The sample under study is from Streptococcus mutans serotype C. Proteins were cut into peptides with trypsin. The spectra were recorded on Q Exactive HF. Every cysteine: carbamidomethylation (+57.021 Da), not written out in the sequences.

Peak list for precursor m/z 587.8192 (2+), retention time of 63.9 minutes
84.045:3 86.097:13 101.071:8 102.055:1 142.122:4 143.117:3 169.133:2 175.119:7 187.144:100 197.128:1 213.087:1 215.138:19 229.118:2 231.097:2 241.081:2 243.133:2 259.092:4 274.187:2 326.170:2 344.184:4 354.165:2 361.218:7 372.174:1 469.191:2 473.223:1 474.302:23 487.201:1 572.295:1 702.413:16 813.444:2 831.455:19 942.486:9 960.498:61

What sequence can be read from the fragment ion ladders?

The neutral mass calculated from the precursor m/z 587.8192 and charge 2+ is 1173.624 Da.

y series read C-terminus first; origin at water plus a proton (19.018):
y1 175.119: +156.101 = R
y2 274.187: +99.068 = V
y3 361.218: +87.031 = S
y4 474.302: +113.084 = L/I
y6 702.413: +228.111 = perhaps D + L/I, or E + V, or M + P (order unknown)
y7 831.455: +129.042 = E
y8 960.498: +129.043 = E
Intact peptide (MH+) less the final y ion: 214.13 = perhaps L/I + T (order unknown)

Reading from the N-terminal end, the b series starts at a proton (1.007):
b2 215.138: +214.131 = perhaps L/I + T (order unknown)
b3 344.184: +129.046 = E
b4 473.223: +129.039 = E

Together the steps give <gap 214.131>EE<gap 228.111>LSVR, with each open stretch written as its mass. L stands for leucine or isoleucine, which have the same mass.

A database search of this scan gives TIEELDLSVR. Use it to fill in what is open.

TI accounts for the 214.131 gap (calc. 214.132).
LD accounts for the 228.111 gap (calc. 228.111).
The whole peptide comes to 1173.624 Da, against 1173.624 measured.

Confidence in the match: 99%
Peaks accounted for:
84.045: imm E-H2O
86.097: imm L/I
102.055: imm E
175.119: y1
187.144: a2
197.128: b2-H2O
215.138: b2
229.118: internal LD
231.097: internal EE-CO
241.081: internal EE-H2O
243.133: internal IE
259.092: internal EE
274.187: y2
326.170: b3-H2O
344.184: b3
354.165: internal IEE-H2O
361.218: y3
372.174: internal IEE
473.223: b4
474.302: y4
487.201: internal EELD
702.413: y6
813.444: y7-H2O
831.455: y7
942.486: y8-H2O
960.498: y8